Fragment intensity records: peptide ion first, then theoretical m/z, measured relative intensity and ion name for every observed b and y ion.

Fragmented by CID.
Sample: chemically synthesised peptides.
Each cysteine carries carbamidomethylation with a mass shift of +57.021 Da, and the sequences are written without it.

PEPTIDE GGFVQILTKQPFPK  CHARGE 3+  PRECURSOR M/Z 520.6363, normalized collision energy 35
[244.17,70] [y_2]
[262.12,170] [b_3]
[361.19,170] [b_4]
[372.72,50] [y_6^2]
[423.25,290] [y_7^2]
[472.78,370] [b_9^2]
[479.79,80] [y_8^2]
[488.29,850] [y_4]
[489.25,200] [b_5]
[536.81,470] [b_10^2]
[585.34,40] [b_11^2]
[600.36,690] [y_10^2]
[602.33,130] [b_6]
[616.35,110] [y_5]
[649.90,1000] [y_11^2]
[658.87,70] [b_12^2]
[707.40,40] [b_13^2]
[715.41,220] [b_7]
[723.43,290] [y_12^2]
[816.46,70] [b_8]
[944.56,20] [b_9]
[1072.61,20] [b_10]

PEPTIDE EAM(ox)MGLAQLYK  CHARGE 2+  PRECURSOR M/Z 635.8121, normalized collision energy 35
[201.09,20] [b_2]
[310.18,320] [y_2]
[311.68,40] [y_5^2]
[348.12,50] [b_3]
[423.26,250] [y_3]
[462.25,40] [y_8^2]
[479.16,40] [b_4]
[536.18,1000] [b_5]
[551.32,460] [y_4]
[571.29,40] [y_10^2]
[622.36,930] [y_5]
[649.27,70] [b_6]
[720.31,90] [b_7]
[735.44,160] [y_6]
[792.46,680] [y_7]
[848.36,50] [b_8]
[923.50,220] [y_8]
[961.45,110] [b_9]
[1070.54,60] [y_9]
[1124.51,110] [b_10]

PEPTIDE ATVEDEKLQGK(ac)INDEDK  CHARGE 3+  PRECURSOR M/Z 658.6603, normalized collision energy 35
[253.61,70] [y_4^2]
[262.14,20] [y_2]
[272.16,10] [b_3]
[391.18,20] [y_3]
[401.20,30] [b_4]
[452.22,30] [y_7^2]
[480.74,50] [y_8^2]
[506.21,20] [y_4]
[507.76,50] [b_9^2]
[516.23,30] [b_5]
[536.27,20] [b_10^2]
[544.76,40] [y_9^2]
[601.31,640] [y_10^2]
[620.25,120] [y_5]
[621.32,100] [b_11^2]
[645.27,30] [b_6]
[665.35,20] [y_11^2]
[677.86,30] [b_12^2]
[729.88,170] [y_12^2]
[733.34,100] [y_6]
[773.37,20] [b_7]
[787.39,530] [y_13^2]
[792.40,10] [b_14^2]
[851.91,940] [y_14^2]
[856.92,40] [b_15^2]
[886.45,60] [b_8]
[901.44,1000] [y_15^2]
[903.44,40] [y_7]
[914.43,50] [b_16^2]
[951.97,20] [y_16^2]
[960.46,110] [y_8]
[1014.51,30] [b_9]
[1071.53,10] [b_10]
[1088.52,20] [y_9]